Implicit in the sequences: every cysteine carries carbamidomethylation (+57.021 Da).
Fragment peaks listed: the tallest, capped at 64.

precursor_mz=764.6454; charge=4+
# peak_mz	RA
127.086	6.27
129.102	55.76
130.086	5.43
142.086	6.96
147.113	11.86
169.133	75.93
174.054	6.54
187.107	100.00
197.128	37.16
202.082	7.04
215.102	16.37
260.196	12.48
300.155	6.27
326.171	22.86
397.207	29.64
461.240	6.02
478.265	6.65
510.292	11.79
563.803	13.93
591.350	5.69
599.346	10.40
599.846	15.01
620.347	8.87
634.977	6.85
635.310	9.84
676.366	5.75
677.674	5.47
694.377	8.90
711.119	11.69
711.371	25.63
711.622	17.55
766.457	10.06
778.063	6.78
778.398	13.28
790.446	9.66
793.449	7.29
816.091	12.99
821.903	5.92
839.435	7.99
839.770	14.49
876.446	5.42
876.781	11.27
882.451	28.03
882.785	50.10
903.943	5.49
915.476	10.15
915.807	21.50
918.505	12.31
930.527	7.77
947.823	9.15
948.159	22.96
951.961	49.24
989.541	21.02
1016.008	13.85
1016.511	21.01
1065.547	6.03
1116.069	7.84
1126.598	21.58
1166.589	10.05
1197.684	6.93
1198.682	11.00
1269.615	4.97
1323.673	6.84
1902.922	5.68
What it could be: {"DVPVEALTTVKPYCNEIHAQAQLW(+31.99)LK": "90%"}
Modified residues: dioxidation on W24 | Monoisotopic mass: 3054.5485 Da
Ion assignments:
  129.102 y1-H2O
  130.086 y1-NH3
  147.113 y1
  169.133 internal-VP-CO
  187.107 a2
  197.128 internal-VP
  215.102 b2
  260.196 y2
  300.155 internal-VEA
  326.171 internal-PVE
  397.207 internal-PVEA
  461.240 y3-NH3
  478.265 y3
  510.292 internal-PVEAL
  563.803 y9(2+)
  591.350 y4
  620.347 y10(2+)
  634.977 y15(3+)
  635.310 y15(3+) M+1
  677.674 y16(3+)
  711.119 y24(4+)
  711.371 y24(4+) M+1
  711.622 y24(4+) M+2
  778.063 y19(3+)
  778.398 b14-H2O(2+)
  790.446 y6
  821.903 y13(2+)
  839.435 y21(3+)
  839.770 y21(3+) M+1
  882.451 y22(3+)
  882.785 y22(3+) M+1
  915.476 y23(3+)
  915.807 y23(3+) M+1
  918.505 y7
  947.823 y24(3+)
  948.159 y24(3+) M+1
  951.961 y15(2+)
  989.541 y8
  1016.008 y16(2+)
  1016.511 y16(2+) M+1
  1065.547 y17(2+)
  1116.069 y18(2+)
  1126.598 y9
  1166.589 y19(2+)
  1902.922 y15

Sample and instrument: Digestion enzyme: trypsin. Recorded with HCD fragmentation (instrument: Orbitrap Exploris 480).